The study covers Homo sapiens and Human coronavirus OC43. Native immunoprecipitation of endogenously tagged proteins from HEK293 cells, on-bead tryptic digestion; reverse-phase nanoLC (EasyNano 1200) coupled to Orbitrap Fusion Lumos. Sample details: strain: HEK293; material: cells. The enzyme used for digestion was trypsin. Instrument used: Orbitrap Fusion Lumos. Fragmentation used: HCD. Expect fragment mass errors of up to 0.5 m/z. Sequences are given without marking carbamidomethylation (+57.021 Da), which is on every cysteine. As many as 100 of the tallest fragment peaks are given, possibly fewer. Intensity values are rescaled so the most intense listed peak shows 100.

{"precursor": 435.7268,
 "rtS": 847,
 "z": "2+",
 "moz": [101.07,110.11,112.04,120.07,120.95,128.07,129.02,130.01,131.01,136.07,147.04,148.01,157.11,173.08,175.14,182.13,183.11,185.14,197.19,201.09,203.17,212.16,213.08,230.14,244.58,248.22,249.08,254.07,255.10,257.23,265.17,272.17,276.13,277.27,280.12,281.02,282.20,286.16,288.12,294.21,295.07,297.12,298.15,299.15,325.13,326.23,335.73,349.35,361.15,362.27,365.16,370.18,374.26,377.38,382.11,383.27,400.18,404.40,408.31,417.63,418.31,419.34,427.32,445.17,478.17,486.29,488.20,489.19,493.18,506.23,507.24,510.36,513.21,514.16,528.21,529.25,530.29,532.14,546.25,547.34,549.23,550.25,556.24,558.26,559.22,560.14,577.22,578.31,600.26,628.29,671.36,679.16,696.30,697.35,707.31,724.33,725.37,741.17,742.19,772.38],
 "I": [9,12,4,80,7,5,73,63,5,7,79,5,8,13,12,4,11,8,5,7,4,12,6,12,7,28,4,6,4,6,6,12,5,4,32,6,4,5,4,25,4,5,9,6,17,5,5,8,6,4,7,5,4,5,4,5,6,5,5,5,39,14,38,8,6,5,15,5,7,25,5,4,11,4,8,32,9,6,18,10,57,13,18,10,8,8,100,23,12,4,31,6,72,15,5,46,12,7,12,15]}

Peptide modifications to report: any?
Nope.

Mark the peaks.
  147.04 y1
  294.21 y2
  365.16 y3
  272.17 b2
  506.23 b4
  577.22 b5
  724.33 b6
  276.13 y2-18
  254.07 b2-18
  488.20 b4-18
  560.14 b5-17
  707.31 b6-17
  129.02 a1 or y1-18
  120.07 imm. F
  507.24 b4 M+1
  578.31 b5 M+1
  725.37 b6 M+1

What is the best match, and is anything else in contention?
RDFSAFK - secure, 99%

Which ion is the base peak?
m/z 577.22 corresponds to b5, i.e. the first 5 residues (RDFSA), charge 1+.

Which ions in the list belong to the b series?
b2, b4, b5 and b6.

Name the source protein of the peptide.
Metal transporter CNNM4 (CNNM4, Q6P4Q7, Homo sapiens), residues 530 to 536.